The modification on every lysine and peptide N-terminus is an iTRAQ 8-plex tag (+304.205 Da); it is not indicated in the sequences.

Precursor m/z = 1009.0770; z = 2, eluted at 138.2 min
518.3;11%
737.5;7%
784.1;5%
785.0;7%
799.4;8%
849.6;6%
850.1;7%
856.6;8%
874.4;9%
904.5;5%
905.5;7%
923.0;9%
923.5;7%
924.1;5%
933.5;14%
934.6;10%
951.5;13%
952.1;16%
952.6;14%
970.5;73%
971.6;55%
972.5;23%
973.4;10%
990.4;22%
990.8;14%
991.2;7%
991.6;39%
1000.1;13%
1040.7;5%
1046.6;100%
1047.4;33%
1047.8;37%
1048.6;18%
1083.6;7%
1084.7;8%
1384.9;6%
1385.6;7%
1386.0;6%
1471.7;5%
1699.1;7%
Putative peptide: NVTASGVIPQISLIM[Oxidation]GP, probability 85% or another sequence or form, probability 15%
Modified residues: oxidation on M15; Molecular formula: C82[13C]7H153N22[15N]O27S; Monoisotopic mass: 2016.1232 Da; Matched intensity: 34%; Bonds covered: 6 of 16; Organism: Homo sapiens
Peak identities:
  518.3 b2
  856.6 y8-18
  874.4 y8
  905.5 a7
  933.5 b7
  934.6 b7+i
  1000.1 parent-18(2+)
  1046.6 b8
  1047.4 b8+i
  1084.7 y10
  1384.9 b11
  1471.7 b12

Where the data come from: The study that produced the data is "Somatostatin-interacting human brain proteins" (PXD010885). The sample is from Homo sapiens. Conditions of this sample: material: brain frontal lobe extract; clinical group: non-dementia postmortem; extract: streptavidin affinity capture eluate with biotinylated somatostatin peptide baits; mixed baits: SST28, SST14, SST14Δ7–10 control. The digest was prepared with trypsin. Note that the data were acquired on Orbitrap Fusion ETD with CID fragmentation. Expect fragment mass errors of up to 0.5 m/z.